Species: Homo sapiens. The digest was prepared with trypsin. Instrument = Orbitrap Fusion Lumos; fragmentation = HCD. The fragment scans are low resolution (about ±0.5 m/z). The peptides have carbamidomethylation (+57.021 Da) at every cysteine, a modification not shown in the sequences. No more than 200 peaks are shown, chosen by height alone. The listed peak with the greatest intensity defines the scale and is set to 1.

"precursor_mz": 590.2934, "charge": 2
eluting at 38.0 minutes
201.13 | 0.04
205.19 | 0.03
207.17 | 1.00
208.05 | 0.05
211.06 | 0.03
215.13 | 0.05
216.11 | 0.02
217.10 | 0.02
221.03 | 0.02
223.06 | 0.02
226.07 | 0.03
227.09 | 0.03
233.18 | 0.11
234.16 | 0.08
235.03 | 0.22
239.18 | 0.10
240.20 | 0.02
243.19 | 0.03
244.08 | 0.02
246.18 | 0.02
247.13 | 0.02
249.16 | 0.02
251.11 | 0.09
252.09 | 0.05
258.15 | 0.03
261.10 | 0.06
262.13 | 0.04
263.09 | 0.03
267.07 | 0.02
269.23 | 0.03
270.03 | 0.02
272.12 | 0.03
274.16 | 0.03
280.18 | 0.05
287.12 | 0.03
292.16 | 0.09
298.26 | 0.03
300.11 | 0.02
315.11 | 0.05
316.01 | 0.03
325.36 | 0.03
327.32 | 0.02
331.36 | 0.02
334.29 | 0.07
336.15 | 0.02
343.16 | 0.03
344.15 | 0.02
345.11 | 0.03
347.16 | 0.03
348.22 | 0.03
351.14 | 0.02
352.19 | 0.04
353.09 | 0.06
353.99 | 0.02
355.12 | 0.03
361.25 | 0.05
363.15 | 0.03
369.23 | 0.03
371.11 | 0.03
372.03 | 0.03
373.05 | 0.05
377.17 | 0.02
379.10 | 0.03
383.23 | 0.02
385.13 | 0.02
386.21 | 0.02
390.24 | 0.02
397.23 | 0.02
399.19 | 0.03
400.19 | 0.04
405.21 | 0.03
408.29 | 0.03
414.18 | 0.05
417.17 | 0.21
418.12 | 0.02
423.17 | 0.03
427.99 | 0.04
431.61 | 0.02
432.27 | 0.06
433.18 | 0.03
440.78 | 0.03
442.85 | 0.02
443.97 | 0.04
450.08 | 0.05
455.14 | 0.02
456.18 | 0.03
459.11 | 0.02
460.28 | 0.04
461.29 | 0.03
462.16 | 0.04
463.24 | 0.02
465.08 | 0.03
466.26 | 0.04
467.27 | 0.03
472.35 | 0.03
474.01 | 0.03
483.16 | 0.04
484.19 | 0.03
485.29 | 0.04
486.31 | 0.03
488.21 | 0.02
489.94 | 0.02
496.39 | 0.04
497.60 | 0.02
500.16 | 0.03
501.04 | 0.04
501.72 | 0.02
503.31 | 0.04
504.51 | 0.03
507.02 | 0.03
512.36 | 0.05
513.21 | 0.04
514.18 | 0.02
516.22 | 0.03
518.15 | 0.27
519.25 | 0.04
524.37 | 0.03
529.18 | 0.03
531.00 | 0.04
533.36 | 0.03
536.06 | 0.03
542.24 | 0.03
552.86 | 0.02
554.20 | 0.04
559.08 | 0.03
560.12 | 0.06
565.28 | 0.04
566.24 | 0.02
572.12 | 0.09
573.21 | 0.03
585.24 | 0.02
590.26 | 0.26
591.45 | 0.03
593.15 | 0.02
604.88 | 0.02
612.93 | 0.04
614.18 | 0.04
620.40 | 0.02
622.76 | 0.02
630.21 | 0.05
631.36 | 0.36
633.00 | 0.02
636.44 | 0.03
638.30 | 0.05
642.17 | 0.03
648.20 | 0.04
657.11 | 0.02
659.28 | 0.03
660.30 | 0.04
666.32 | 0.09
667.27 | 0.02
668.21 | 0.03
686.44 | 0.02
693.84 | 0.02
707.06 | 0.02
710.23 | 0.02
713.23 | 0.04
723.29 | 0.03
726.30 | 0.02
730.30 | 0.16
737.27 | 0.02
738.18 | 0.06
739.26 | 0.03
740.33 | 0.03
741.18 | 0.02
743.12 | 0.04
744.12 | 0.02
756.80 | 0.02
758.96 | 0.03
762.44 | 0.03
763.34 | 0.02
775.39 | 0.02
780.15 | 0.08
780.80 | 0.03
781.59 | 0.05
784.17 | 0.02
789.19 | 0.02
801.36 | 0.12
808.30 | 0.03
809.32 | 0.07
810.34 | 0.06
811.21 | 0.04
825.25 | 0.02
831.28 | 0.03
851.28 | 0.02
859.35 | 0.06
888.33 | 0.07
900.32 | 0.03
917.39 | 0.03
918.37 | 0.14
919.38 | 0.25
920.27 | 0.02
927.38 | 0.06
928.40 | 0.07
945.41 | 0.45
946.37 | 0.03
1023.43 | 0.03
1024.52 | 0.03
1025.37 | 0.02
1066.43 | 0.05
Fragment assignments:
417.17 → y_3
518.15 → y_4
631.36 → y_5
730.30 → y_6
801.36 → y_7
945.41 → y_9
235.03 → b_2
292.16 → b_3
379.10 → b_4
207.17 → a_2
351.14 → a_4
418.12 → y_3+i
519.25 → y_4+i
946.37 → y_9+i
Assignment: SFGSAVITHNF - 0.99
PTMs: none | Matched intensity: 31% | Cleavages seen: 7 of 10 | Source protein: Aquaporin-1 (AQP1, P29972) | Location: 196-206 | Organism: Homo sapiens | Cleavage: one end was not made by the enzyme | Order not fixed by the main ion series: S1-F2, H9-F11